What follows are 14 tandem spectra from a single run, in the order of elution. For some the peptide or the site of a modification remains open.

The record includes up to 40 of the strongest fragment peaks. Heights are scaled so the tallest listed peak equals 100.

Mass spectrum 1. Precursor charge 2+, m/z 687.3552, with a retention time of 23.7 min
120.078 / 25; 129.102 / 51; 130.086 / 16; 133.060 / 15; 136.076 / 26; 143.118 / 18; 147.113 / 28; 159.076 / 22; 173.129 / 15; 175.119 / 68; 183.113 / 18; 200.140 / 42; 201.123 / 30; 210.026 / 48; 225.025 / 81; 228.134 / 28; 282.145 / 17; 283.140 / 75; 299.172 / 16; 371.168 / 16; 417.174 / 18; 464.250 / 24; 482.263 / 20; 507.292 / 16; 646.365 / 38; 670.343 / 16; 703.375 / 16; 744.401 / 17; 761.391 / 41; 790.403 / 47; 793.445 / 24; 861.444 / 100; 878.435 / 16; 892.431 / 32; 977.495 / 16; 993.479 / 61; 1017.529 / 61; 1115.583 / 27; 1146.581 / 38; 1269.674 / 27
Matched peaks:
  175.119 y1 +R
  703.375 y6
  790.403 y7 +S
  861.444 y8 +A
  1017.529 y10 +GV
  201.123 a2
  228.134 GVA internal
  299.172 GQL internal
Putative peptide: IDQGVASGQLTER
Confidence: high

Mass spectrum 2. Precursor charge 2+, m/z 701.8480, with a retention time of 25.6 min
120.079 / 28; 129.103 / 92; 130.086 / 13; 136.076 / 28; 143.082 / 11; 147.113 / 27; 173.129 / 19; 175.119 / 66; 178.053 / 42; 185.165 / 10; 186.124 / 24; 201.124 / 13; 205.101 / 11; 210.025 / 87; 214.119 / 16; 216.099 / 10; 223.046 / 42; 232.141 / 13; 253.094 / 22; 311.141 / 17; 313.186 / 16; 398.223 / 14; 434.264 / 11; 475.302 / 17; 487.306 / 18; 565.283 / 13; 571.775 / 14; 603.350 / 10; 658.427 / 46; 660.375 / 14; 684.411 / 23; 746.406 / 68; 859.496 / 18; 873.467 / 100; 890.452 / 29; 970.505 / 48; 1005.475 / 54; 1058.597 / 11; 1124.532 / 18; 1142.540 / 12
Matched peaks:
  175.119 y1 +R
  475.302 y4 +ATK
  890.452 y8
  1005.475 y9 +D
  1142.540 y10 +H
  571.775 y10^2
  398.223 b3 +FLH
  1124.532 y10-18
  120.079 F immonium
Putative peptide: FLHDGGWDATKR
Confidence: high

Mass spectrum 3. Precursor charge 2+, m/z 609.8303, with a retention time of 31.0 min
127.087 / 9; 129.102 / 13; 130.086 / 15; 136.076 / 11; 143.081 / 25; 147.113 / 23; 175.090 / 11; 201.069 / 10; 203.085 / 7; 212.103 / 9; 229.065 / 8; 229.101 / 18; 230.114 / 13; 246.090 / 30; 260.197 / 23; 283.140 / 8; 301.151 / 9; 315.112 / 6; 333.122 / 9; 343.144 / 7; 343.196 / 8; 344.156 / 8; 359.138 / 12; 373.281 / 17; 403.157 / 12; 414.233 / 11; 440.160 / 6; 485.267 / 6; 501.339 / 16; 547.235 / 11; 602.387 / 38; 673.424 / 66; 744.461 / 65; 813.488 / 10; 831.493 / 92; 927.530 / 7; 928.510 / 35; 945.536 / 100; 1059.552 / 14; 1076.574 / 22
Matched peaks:
  147.113 y1 +K
  260.197 y2 +L
  373.281 y3 +I
  501.339 y4 +Q
  602.387 y5 +T
  673.424 y6 +A
  744.461 y7 +A
  831.493 y8 +S
  945.536 y9 +N
  1076.574 y10 +M
  143.081 b2 +AA
  129.102 y1-18
  130.086 y1-17
  813.488 y8-18
  927.530 y9-18
  928.510 y9-17
  1059.552 y10-17
  175.090 AM-28 internal
  203.085 AM internal
  212.103 TQ-18 internal
  230.114 TQ internal
  246.090 MN internal
  283.140 ATQ-18 internal
  301.151 ATQ internal
  315.112 MNS-18 internal
  333.122 MNS internal
  343.196 TQI internal
  344.156 NSAA internal
  414.233 ATQI internal
Putative peptide: AAMNSAATQILK
Confidence: very high

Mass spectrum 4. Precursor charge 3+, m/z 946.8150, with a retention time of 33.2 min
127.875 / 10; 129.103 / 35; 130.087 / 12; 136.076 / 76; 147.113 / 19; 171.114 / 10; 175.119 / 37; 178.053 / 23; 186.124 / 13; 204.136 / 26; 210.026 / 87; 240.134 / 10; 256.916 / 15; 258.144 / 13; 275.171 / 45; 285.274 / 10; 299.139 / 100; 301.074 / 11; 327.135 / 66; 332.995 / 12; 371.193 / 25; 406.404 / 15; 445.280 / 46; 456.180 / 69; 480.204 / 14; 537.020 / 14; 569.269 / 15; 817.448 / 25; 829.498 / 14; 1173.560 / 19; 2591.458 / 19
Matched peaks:
  147.113 y1 +K
  204.136 y2 +G
  275.171 y3 +A
  445.280 y5 +GI
  817.448 y8 +EKD
  327.135 b2 +YY
  456.180 b3 +E
  569.269 b4 +L
  129.103 y1-18
  130.087 y1-17
  186.124 y2-18
  258.144 y3-17
  299.139 a2
  171.114 GI internal
  371.193 ELQ internal
  136.076 Y immonium
Putative peptide: YYELQIEKTQGRPATQDEKDGIAGK
Confidence: high

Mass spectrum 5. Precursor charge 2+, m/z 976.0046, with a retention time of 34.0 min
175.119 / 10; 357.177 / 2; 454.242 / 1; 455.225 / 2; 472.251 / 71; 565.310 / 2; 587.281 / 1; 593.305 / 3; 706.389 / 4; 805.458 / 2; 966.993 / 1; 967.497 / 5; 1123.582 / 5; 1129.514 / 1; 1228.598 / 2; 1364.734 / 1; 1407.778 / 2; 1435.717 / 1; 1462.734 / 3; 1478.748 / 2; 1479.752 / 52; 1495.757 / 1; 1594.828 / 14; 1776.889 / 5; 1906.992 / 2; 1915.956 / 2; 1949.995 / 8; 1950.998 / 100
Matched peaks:
  175.119 y1 +R
  472.251 y4 +PAE
  587.281 y5 +D
  1495.757 y13
  1594.828 y14 +V
  357.177 b4
  593.305 b6 +VH
  706.389 b7 +L
  805.458 b8 +V
  1364.734 b13
  1479.752 b14 +D
  1776.889 b17 +PAE
  454.242 y4-18
  455.225 y4-17
  1129.514 y10-17
  1228.598 y11-17
  1478.748 y13-17
  1462.734 b14-17
  565.310 a6
  966.993 parent-18^2
  967.497 parent-17^2
  1950.998 parent
Putative peptide: GALDVHLVTNSTRDPAER
Confidence: high

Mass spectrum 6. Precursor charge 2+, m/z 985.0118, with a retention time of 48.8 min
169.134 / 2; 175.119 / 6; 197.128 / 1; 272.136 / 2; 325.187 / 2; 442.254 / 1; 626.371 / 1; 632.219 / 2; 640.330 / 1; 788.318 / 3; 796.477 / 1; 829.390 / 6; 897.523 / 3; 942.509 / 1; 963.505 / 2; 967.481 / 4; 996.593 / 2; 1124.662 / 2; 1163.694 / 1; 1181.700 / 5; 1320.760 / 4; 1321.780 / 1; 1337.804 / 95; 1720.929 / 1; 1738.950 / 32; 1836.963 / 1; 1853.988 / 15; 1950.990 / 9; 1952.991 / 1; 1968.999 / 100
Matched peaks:
  175.119 y1 +R
  1337.804 y13
  1738.950 y18
  1853.988 y19 +D
  632.219 b7
  442.254 y4-17
  626.371 y6-17
  796.477 y8-17
  897.523 y9-17
  996.593 y10-17
  1124.662 y11-17
  1836.963 y19-17
  169.134 PV-28 internal
  197.128 PV internal
  325.187 PVQ internal
Putative peptide: DDGATGDPVQVTGLALGARR
Confidence: low

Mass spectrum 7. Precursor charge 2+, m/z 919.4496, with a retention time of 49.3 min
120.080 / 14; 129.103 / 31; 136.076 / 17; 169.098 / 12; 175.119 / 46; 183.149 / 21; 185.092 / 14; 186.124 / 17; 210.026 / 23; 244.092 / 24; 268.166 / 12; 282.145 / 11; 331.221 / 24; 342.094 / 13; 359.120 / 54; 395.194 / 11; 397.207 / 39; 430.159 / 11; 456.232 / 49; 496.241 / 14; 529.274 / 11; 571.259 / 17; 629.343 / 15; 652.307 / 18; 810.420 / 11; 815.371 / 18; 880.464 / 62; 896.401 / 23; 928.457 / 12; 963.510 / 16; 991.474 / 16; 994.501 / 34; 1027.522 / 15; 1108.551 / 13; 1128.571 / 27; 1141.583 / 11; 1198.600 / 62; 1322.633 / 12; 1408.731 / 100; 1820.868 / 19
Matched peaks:
  175.119 y1 +R
  456.232 y4 +HSG
  571.259 y5 +D
  880.464 y8 +PVL
  994.501 y9 +N
  1141.583 y10 +F
  1198.600 y11 +G
  1408.731 y13 +PI
  244.092 b2 +DQ
  359.120 b3 +D
  430.159 b4 +A
  342.094 b3-17
  169.098 AP internal
  268.166 PIG internal
  397.207 DAPI internal
  529.274 PIGFN internal
  120.080 F immonium
Putative peptide: DQDAPIGFNPVLDHSGR
Confidence: very high

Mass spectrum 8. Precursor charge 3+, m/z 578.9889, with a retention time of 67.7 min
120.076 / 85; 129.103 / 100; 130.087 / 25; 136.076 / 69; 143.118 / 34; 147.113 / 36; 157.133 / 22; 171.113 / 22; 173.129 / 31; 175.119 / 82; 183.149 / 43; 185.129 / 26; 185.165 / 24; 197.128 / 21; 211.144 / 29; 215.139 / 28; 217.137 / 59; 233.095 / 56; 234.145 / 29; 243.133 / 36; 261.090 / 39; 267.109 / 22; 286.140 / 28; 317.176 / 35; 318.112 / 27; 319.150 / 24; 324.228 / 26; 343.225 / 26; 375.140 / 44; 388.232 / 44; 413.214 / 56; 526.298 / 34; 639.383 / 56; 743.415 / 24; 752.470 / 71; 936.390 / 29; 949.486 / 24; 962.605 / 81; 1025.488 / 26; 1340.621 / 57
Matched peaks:
  147.113 y1 +K
  413.214 y3 +HE
  526.298 y4 +I
  639.383 y5 +L
  752.470 y6 +I
  962.605 y8 +PL
  261.090 b2 +ME
  318.112 b3 +G
  129.103 y1-18
  130.087 y1-17
  233.095 a2
  286.140 EGV internal
  324.228 PLI internal
Putative peptide: MEGVLENPLILIHEK
Confidence: very high

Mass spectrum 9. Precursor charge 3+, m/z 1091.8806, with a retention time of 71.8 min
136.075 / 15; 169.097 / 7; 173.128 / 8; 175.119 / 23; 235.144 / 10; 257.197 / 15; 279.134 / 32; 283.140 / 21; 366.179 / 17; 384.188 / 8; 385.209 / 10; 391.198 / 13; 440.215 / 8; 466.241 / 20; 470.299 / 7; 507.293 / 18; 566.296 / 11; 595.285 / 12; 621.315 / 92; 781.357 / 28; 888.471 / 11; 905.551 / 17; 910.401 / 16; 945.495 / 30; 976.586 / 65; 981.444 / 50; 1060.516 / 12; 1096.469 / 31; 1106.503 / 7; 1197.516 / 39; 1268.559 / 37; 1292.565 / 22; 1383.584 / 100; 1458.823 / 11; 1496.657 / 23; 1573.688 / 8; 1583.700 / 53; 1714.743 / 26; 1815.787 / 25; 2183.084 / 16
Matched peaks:
  175.119 y1 +R
  466.241 y3 +YQ
  595.285 y4 +E
  781.357 y5 +W
  910.401 y6 +E
  981.444 y7 +A
  1096.469 y8 +D
  1197.516 y9 +T
  1268.559 y10 +A
  1383.584 y11 +D
  1496.657 y12 +I
  1583.700 y13 +S
  1714.743 y14 +M
  1815.787 y15 +T
  470.299 b4
  905.551 b9
  976.586 b10 +A
  1458.823 b15
  169.097 PA internal
  283.140 PGQ internal
  384.188 PGQT internal
  507.293 PAGPIA internal
  136.075 Y immonium
Putative peptide: IKVEPAGPIAPGQTVTMSIDATDAEWEYQR
Confidence: very high

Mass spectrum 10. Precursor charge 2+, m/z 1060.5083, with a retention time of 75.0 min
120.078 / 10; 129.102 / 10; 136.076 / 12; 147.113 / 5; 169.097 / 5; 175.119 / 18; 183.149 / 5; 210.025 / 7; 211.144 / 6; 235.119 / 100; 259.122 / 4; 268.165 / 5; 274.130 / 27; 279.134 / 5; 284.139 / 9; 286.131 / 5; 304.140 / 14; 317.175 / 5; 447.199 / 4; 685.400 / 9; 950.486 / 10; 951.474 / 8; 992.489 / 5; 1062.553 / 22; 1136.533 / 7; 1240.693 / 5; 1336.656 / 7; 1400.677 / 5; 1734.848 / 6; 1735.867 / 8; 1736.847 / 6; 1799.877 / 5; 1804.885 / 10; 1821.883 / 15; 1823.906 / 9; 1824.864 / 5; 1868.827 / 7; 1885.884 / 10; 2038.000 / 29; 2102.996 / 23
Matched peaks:
  175.119 y1 +R
  1400.677 y12
  1885.884 y17
  235.119 b2 +HP
  1136.533 y10-64
  1336.656 y12-64
  1734.848 y16-64
  1821.883 y17-64
  1868.827 y17-17
  304.140 b3-18
  268.165 GPL internal
  136.076 Y immonium
Putative peptide: HPSGPLMSIADLMGM[Oxidation]EYVR
Confidence: very low
Also possible: HPSGPLMSIADLM[Oxidation]GMEYVR, very low; HPSGPLM[Oxidation]SIADLMGMEYVR, very low
Same sequence; the site is what is uncertain.

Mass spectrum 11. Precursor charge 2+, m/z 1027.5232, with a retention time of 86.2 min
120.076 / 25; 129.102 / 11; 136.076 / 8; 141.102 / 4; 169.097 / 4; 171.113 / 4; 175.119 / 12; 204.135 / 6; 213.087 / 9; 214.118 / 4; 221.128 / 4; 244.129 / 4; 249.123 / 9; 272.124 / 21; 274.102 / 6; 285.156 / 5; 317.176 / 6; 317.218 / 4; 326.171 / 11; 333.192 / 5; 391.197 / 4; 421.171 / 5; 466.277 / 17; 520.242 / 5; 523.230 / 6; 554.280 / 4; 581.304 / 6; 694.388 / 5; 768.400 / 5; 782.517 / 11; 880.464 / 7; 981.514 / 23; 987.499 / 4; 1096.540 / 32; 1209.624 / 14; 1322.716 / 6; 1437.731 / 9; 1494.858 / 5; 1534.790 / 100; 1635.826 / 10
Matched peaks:
  175.119 y1 +R
  466.277 y3 +YK
  581.304 y4 +D
  694.388 y5 +I
  880.464 y6 +W
  981.514 y7 +T
  1096.540 y8 +D
  1209.624 y9 +I
  1322.716 y10 +L
  1437.731 y11 +D
  1534.790 y12 +P
  1635.826 y13 +T
  272.124 b3 +GDV
  520.242 b5 +FT
  244.129 a3
  213.087 PD internal
  221.128 FT-28 internal
  249.123 FT internal
  326.171 PDL internal
  554.280 PDLID internal
  136.076 Y immonium
Putative peptide: GDVFTPDLIDTWIDYKR
Confidence: very high

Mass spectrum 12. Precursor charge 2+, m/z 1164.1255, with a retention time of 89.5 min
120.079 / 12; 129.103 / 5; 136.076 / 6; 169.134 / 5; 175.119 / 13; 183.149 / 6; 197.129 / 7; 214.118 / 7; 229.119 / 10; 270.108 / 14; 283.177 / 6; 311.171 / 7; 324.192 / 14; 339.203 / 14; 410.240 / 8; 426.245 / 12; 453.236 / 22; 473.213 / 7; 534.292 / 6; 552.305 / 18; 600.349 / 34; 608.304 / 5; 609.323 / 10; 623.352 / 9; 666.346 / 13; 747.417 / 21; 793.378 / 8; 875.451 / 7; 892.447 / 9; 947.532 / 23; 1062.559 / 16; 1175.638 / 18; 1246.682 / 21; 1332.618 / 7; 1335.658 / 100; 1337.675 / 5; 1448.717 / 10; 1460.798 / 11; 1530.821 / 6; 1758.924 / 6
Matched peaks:
  875.451 y11
  1335.658 y15
  1448.717 y16 +I
  1758.924 y20
  129.103 y1-18
  324.192 b3-17
  453.236 b4-17
  552.305 b5-17
  609.323 b6-17
  666.346 b7-17
  214.118 VGG internal
  311.171 VGGP internal
  120.079 F immonium
Putative peptide: QIVEVGGPVIPSFEGGATALSGGGK
Confidence: low

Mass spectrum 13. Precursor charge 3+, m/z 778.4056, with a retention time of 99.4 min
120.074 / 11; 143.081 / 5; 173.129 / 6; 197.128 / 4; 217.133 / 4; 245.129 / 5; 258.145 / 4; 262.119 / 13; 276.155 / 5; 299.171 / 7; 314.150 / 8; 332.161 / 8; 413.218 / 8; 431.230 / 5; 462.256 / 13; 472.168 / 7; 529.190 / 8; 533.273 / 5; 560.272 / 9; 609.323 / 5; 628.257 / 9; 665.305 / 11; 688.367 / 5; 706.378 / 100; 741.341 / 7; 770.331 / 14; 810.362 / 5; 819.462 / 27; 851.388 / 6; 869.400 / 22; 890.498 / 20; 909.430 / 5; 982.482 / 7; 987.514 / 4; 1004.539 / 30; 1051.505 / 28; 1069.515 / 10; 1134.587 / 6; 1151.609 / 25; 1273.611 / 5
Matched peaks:
  276.155 y2 +EK
  462.256 y4 +SV
  609.323 y5 +F
  706.378 y6 +P
  819.462 y7 +L
  890.498 y8 +A
  1004.539 y9 +N
  1151.609 y10 +F
  143.081 b2 +AA
  299.171 b4 +VG
  770.331 b9
  869.400 b10 +V
  982.482 b11 +I
  1069.515 b12 +S
  258.145 y2-18
  688.367 y6-18
  987.514 y9-17
  1134.587 y10-17
  851.388 b10-18
  1051.505 b12-18
  217.133 PF-28 internal
  245.129 PF internal
  262.119 FN internal
  314.150 PFS-18 internal
  332.161 PFS internal
  431.230 PFSV internal
  472.168 PDSGD internal
  560.272 PFSVE internal
Putative peptide: AAVGPDSGDVISIFNALPFSVEK
Confidence: very high

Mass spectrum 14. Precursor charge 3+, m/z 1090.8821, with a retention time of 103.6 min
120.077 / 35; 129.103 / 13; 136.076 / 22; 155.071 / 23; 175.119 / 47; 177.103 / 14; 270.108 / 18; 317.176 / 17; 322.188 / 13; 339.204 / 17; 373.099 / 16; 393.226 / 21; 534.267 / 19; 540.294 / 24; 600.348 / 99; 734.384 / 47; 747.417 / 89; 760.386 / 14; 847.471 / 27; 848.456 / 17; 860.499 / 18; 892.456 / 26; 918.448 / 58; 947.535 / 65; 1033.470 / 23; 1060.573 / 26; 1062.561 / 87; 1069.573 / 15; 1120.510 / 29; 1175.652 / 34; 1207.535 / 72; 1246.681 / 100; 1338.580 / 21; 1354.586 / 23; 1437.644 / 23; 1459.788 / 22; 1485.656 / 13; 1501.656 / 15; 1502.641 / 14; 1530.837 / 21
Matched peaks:
  175.119 y1 +R
  600.348 y6
  747.417 y7 +F
  860.499 y8 +L
  947.535 y9 +S
  1062.561 y10 +D
  1175.652 y11 +I
  1246.681 y12 +A
  1459.788 y14 +NV
  1530.837 y15 +A
  1069.573 y21^2
  270.108 PGD internal
  339.204 PLQ internal
Putative peptide: SADGGVSATTTANPGDPLQANVAIDSLFPAASVR
Confidence: high

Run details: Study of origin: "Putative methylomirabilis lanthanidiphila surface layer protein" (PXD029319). Sample: Candidatus Methylomirabilis lanthanidiphila. The study asks what gives Methylomirabilis lanthanidiphila its polygonal cell shape and identifies its surface layer (S-layer) protein. S-layer patches were enriched from an anaerobic methane-oxidizing bioreactor enrichment culture by SDS boiling and ultracentrifugation, then digested in solution and analysed by shotgun proteomics, including a check for glycosylation. Sample conditions: material: enriched S-layer patches from bioreactor enrichment culture; medium: nitrite mineral medium with methane; extract: S-layer enrichment (SDS boiling, ultracentrifugation). The sample was digested using trypsin. Measured on Q Exactive.